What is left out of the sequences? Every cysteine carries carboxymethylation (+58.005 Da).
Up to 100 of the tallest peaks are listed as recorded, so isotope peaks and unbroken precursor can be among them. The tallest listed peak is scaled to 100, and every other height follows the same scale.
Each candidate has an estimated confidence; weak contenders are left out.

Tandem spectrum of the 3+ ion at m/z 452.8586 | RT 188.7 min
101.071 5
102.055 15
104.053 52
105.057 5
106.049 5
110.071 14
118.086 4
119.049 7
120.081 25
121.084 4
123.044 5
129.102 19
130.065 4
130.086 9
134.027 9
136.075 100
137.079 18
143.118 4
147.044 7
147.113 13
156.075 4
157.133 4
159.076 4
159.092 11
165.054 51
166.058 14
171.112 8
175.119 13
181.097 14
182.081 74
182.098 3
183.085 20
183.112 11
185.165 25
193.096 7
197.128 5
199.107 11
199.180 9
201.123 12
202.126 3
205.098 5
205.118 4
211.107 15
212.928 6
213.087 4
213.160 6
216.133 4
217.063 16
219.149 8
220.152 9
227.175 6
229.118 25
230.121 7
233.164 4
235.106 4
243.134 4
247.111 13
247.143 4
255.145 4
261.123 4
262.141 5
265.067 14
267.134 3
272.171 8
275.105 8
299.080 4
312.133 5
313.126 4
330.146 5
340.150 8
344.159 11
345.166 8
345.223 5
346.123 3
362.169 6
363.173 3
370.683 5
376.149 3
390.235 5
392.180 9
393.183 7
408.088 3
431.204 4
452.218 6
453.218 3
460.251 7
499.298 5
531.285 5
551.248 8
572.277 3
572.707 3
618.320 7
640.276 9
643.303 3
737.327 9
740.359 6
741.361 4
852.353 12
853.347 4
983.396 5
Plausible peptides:
- VLCMDWCKDK (99%)
Modifications: only the fixed ones
Molecular formula: C57H89N13O19S3
Theoretical neutral mass: 1355.5560 Da
Explained intensity: 18%
Bonds covered: 8 of 9
Measured neutral mass: 1355.554 Da
Order taken from the database: V1-L2
Ions assigned: Imm-M at 104.05 | Imm-M iso1 at 105.06 | y1-H2O at 129.10 | y1-NH3 at 130.09 | y1 at 147.11 | Imm-W at 159.09 | a2 at 185.17 | b2 at 213.16 | y2 at 262.14 | y3 at 390.24 | y4 at 551.25 | y8 2+ at 572.71 | y5 at 737.33 | y6 at 852.35 | y7 at 983.40

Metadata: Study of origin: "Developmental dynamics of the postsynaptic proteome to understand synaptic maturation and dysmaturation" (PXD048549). Species in the dataset: Callithrix jacchus and Mus musculus. Sample conditions: health: normal; time: adult; extract: postsynaptic density fraction. The protein sample was treated with trypsin for digestion. Note that the data were acquired on Q Exactive HF-X with HCD fragmentation.